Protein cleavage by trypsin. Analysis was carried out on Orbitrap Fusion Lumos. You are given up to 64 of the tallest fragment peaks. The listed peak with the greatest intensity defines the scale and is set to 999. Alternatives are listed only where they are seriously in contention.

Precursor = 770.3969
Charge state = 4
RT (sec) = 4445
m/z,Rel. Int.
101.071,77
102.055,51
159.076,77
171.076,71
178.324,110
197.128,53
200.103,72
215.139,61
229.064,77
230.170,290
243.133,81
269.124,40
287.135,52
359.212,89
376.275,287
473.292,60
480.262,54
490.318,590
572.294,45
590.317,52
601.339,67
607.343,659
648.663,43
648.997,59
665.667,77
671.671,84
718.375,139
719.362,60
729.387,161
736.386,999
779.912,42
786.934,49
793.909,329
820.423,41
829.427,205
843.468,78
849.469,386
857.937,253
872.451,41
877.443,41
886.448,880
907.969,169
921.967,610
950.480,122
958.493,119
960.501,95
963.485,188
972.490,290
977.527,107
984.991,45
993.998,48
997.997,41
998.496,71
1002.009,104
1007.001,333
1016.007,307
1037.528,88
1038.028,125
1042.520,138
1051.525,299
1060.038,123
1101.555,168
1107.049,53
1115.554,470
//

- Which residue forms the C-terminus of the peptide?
  Lysine [K].

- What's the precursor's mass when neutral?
  It is 3077.558 Da, since (m/z − 1.00728) × 4 gives that value.

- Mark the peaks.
    376.275 y1+
  490.318 y2+
  849.469 y5+
  977.527 y6+
  359.212 b1+
  601.339 b3+
  843.468 b5+
  729.387 b10++
  793.909 b11++
  829.427 b12++
  857.937 b13++
  886.448 b14++
  921.967 b15++
  972.490 b16++
  1016.007 b17++
  1051.525 b18++
  1115.554 b19++
  473.292 y2-NH3+
  960.501 y6-NH3+
  480.262 y6-H2O++
  1002.009 y17-NH3++
  820.423 b12-H2O++
  877.443 b14-H2O++
  963.485 b16-H2O++
  1007.001 b17-H2O++
  1042.520 b18-H2O++
  1107.049 b19-NH3++
  159.076 int SA
  200.103 int AQ
  215.139 int LE-CO
  243.133 int LE
  269.124 int SAQ-H2O
  287.135 int SAQ
  101.071 imm Q
  102.055 imm E
  230.170 cleaved tag

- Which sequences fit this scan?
  (tmt)-ELEEISERLEEAGGATSAQVEMNK(tmt) (99%)

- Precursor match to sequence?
  By calculation the m/z is 770.3971, which means an error of -0.2 ppm.

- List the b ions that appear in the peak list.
  b1, b3, b5, b10, b11, b12, b13, b14, b15, b16, b17, b18 and b19.